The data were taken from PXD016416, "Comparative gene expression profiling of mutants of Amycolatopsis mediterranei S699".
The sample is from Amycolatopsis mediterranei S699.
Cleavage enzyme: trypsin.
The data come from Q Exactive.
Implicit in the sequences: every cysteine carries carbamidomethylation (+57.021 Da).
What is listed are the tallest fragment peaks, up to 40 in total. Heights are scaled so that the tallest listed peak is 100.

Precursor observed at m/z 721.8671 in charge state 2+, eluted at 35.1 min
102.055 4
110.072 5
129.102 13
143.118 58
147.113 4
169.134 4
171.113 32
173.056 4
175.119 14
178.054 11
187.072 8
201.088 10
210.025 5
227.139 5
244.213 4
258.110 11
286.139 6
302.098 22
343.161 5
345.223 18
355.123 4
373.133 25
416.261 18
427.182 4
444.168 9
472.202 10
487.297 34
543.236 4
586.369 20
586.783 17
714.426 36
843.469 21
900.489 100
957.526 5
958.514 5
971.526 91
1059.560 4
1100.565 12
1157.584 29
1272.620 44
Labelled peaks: 175.119 is y1; 345.223 is y3; 416.261 is y4; 487.297 is y5; 586.369 is y6; 714.426 is y7; 843.469 is y8; 900.489 is y9; 971.526 is y10; 1100.565 is y11; 1157.584 is y12; 1272.620 is y13; 171.113 is b2; 286.139 is b3; 343.161 is b4; 472.202 is b5; 543.236 is b6; 143.118 is a2; 173.056 is DG internal; 187.072 is GE internal; 201.088 is EA internal; 258.110 is EQ internal; 302.098 is DGE internal; 373.133 is DGEA internal; 102.055 is imm E
Suggested sequence: AVDGEAGEQVAAGLR
Certainty: very high
Modified residues: none | Share of listed intensity explained: 86% | Bonds covered: 12 of 14 | Organism: Amycolatopsis mediterranei | Residues the ladder does not order: A1-V2, G13-L14